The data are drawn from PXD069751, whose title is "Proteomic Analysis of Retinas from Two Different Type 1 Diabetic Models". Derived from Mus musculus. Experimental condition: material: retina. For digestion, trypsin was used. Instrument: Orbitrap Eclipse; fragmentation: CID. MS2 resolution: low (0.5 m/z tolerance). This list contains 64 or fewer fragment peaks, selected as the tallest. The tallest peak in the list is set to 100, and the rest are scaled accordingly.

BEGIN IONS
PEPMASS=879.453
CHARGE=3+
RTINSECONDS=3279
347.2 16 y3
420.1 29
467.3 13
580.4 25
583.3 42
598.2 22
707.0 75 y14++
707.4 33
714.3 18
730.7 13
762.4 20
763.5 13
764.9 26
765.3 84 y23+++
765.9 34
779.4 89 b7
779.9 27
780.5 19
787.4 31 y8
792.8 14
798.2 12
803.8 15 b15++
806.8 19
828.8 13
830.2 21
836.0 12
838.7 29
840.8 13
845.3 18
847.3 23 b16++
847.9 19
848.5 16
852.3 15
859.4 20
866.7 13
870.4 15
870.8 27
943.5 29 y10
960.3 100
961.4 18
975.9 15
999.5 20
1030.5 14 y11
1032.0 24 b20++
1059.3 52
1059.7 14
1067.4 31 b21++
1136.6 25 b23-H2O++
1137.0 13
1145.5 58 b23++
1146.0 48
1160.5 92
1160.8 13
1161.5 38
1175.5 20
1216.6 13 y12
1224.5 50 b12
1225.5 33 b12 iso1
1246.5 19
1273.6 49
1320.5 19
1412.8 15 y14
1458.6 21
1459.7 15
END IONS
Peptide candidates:
#1 GWVLGEHGDSSVPVWSGVNVAGVSLK - highly likely
PTMs: none; Molecular formula: C119H182N32O36; Calculated monoisotopic mass: 2635.3395 Da; Explained intensity: 35%; Source protein: L-lactate dehydrogenase A chain (Ldha, P06151); Residues: 187-212; Protein's organism: Mus musculus; Specificity: one end was not made by the enzyme